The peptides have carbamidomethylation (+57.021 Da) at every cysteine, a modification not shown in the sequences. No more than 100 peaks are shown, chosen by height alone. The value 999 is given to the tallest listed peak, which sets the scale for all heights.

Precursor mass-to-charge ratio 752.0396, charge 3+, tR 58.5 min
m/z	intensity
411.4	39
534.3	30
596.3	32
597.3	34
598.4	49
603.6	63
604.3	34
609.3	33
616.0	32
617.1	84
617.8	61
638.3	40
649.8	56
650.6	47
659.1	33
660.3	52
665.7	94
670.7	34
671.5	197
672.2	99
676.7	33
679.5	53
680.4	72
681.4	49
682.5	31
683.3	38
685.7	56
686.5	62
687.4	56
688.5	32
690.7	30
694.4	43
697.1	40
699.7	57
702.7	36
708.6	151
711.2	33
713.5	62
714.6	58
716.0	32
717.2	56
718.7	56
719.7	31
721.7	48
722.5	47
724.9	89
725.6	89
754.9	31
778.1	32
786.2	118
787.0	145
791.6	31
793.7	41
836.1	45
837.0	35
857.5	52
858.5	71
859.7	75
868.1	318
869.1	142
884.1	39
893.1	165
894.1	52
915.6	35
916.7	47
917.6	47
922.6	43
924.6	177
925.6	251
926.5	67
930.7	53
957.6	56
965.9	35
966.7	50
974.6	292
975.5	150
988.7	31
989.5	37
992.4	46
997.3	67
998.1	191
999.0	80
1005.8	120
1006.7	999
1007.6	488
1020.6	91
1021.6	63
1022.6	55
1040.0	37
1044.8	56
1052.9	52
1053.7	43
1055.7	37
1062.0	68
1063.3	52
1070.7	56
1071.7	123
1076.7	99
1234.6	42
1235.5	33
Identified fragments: 411.4 y3, 857.5 y7, 1020.6 y8, 786.2 y13^2, 868.1 y14^2, 1006.7 y16^2, 671.5 y16^3, 683.3 b5, 1234.6 b10, 617.1 y15^3 or y10^2, 1235.5 b10 isotope
Peptide candidates:
- LEYNYNSHNVYIM[+15.9949]ADK[+4.0251]QK[+4.0251] 99%
Modified residues: oxidation on M13, a SILAC label on K16 and a SILAC label on K18
Elemental formula: C99H140[2H]8N26O32S
Precursor mass error: -0.3 ppm
Intensity explained: 24%

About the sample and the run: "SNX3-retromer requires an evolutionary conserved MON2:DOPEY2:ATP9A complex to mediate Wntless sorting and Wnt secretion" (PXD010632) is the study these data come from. The sample was obtained from Homo sapiens. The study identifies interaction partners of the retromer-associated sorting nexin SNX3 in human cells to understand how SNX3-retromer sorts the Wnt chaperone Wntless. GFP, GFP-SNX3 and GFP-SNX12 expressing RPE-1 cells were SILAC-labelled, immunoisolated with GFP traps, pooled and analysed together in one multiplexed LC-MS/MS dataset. Sample details: strain: RPE-1; material: cell lysate; extract: GFP nanotrap immunoprecipitation; silac channels: GFP (light), GFP-SNX3 (medium), GFP-SNX12 (heavy). Peptides were produced with trypsin as the protease. Fragment spectra were generated by CID and measured on LTQ Orbitrap Velos. Fragment masses are of low resolution, good to about 0.5 m/z.